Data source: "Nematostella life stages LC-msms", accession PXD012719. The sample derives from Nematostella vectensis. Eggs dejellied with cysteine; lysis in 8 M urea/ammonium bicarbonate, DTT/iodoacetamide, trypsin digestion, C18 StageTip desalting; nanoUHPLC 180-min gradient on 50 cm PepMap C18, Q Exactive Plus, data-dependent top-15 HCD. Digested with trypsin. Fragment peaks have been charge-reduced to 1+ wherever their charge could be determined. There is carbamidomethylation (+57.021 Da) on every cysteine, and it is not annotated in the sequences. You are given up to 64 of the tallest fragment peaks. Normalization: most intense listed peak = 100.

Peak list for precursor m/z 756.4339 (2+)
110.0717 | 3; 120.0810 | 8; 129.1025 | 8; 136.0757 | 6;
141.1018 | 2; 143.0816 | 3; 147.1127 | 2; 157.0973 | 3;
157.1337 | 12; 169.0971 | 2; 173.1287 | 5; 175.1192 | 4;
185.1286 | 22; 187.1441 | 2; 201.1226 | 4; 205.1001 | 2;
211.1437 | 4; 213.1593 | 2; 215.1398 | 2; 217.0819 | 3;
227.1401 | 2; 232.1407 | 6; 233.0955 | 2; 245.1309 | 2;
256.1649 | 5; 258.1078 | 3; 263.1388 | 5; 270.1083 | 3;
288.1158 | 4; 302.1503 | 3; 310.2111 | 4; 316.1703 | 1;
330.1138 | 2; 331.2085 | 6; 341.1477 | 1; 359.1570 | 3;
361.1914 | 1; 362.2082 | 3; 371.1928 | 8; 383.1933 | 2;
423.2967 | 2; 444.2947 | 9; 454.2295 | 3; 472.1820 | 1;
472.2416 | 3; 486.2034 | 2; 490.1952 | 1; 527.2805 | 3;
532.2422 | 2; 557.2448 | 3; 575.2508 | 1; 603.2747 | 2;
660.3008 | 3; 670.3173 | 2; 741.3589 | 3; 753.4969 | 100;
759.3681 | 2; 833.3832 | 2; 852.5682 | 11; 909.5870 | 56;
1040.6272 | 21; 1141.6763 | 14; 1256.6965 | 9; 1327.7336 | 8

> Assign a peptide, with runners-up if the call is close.
LAADTMGVPLVIVGR, probability 0.99

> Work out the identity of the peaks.
y1 +R 175.12, y2 +G 232.14, y3 +V 331.21, y4 +I 444.29, y7 +PLV 753.50, y8 +V 852.57, y9 +G 909.59, y10 +M 1040.63, y11 +T 1141.68, y12 +D 1256.70, y13 +A 1327.73, b2 +LA 185.13, b3 +A 256.16, b4 +D 371.19, b5 +T 472.24, b6 +M 603.27, b7 +G 660.30, b8 +V 759.37, b5-18 454.23, b8-18 741.36, a2 157.13, internal GV-28 129.10, internal AA 143.08, internal GV 157.10, internal TM-28 205.10, internal PL 211.14, internal LV 213.16, internal DT 217.08, internal TM 233.10, internal AAD 258.11, internal VPL 310.21, internal AADT 359.16, internal PLVI 423.30

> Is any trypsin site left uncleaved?
Missed sites: 0.

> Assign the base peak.
m/z 753.4969, ion y7, the last 7 residues (PLVIVGR), charge 1+.